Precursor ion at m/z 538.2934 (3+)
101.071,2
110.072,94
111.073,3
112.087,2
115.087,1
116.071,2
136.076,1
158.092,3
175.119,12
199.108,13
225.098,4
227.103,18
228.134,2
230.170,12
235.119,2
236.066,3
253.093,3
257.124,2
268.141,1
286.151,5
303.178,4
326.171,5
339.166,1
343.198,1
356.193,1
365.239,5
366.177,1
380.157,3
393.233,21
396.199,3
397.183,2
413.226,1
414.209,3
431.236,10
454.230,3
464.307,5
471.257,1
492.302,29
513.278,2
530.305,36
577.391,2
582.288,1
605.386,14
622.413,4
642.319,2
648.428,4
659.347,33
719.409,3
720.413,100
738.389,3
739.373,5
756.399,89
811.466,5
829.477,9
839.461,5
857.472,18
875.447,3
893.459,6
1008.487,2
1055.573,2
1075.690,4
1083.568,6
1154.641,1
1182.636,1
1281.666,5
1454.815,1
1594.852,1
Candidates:
* (+229.16)-YVIDHPEVQQR, secure
PTMs: a TMT 6/10/11-plex tag on the N-terminus
Elemental formula: C69[13C]4H114N19[15N]O21
Monoisotopic mass: 1611.8572 Da
Precursor error: +0.7 ppm
Share of listed intensity explained: 93%
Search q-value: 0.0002
Residues whose order the peaks leave open: none
Identified fragments: y1 175.119, y2 303.178, y3 431.236, y4 530.305, y5 659.347, y6 756.399, y7 893.459, y8 1008.487, b1 393.233, b2 492.302, b3 605.386, b4 720.413, b5 857.472, b7 1083.568, b8 1182.636, y1-NH3 158.092, y2-NH3 286.151, y3-H2O 413.226, y3-NH3 414.209, y4-NH3 513.278, y5-NH3 642.319, y6-H2O 738.389, y6-NH3 739.373, y7-H2O 875.447, b5-H2O 839.461, a1 365.239, a2 464.307, a3 577.391, a5 829.477, a7 1055.573, a8 1154.641, int PE-CO 199.108, int DH-CO 225.098, int PE 227.103, int VQ 228.134, int HP 235.119, int DH 253.093, int QQ 257.124, int PEV 326.171, int VQQ 356.193, int IDH 366.177, int PEVQ 454.230, int PEVQQ 582.288, Imm-Q 101.071, Imm-H 110.072, Imm-R-NH3 112.087, Imm-Y 136.076, whole tag 230.170, Imm-H 13C 111.073

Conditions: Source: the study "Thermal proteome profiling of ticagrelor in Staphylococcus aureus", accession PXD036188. The specimen is from Staphylococcus aureus. enzyme=trypsin. Mass spectrometer used: Q Exactive.